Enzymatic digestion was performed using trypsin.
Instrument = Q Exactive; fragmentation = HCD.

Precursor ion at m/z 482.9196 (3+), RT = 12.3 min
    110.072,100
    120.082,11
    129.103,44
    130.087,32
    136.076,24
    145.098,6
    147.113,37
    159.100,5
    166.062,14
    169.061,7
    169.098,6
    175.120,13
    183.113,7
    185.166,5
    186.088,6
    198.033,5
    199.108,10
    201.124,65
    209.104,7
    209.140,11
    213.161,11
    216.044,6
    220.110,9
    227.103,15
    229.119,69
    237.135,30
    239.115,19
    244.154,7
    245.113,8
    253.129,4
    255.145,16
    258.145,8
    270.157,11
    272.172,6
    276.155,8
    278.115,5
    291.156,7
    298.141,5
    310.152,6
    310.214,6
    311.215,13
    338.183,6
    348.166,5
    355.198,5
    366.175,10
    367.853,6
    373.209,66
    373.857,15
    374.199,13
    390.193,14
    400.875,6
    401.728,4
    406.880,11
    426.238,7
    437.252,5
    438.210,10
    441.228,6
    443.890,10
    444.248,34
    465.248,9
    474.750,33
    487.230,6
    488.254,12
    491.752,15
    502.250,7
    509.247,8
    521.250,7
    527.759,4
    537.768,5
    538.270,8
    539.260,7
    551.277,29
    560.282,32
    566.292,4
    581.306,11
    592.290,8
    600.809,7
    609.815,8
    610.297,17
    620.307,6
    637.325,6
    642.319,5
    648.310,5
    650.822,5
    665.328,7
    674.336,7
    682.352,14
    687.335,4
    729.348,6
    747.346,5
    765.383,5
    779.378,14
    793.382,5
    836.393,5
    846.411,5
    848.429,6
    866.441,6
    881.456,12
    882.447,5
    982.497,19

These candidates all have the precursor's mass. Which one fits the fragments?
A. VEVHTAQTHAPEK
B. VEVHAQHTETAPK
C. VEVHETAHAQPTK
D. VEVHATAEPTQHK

Chosen: A (VEVHTAQTHAPEK).

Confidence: 0.99
Ions assigned: 147.113 y1; 276.155 y2; 373.209 y3; 444.248 y4; 581.306 y5; 291.156 y5²⁺; 682.352 y6; 881.456 y8; 441.228 y8²⁺; 982.497 y9; 491.752 y9²⁺; 560.282 y10²⁺; 373.857 y10³⁺; 609.815 y11²⁺; 406.880 y11³⁺; 674.336 y12²⁺; 229.119 b2; 465.248 b4; 566.292 b5; 637.325 b6; 765.383 b7; 866.441 b8; 502.250 b9²⁺; 537.768 b10²⁺; 650.822 b12²⁺; 129.103 y1-H2O; 130.087 y1-NH3; 258.145 y2-H2O; 355.198 y3-H2O; 426.238 y4-H2O; 665.328 y6-NH3; 793.382 y7-NH3; 551.277 y10-H2O²⁺; 600.809 y11-H2O²⁺; 374.199 b7-H2O²⁺; 848.429 b8-H2O; 201.124 a2; 437.252 a4; 169.098 internal AP; 199.108 internal PE-CO; 209.104 internal HA; 209.140 internal VH-CO; 227.103 internal PE; 237.135 internal VH; 239.115 internal HT; 298.141 internal APE; 310.152 internal HTA; 338.183 internal VHT; 348.166 internal EVH-H2O; 366.175 internal EVH; 438.210 internal HTAQ; 110.072 H immonium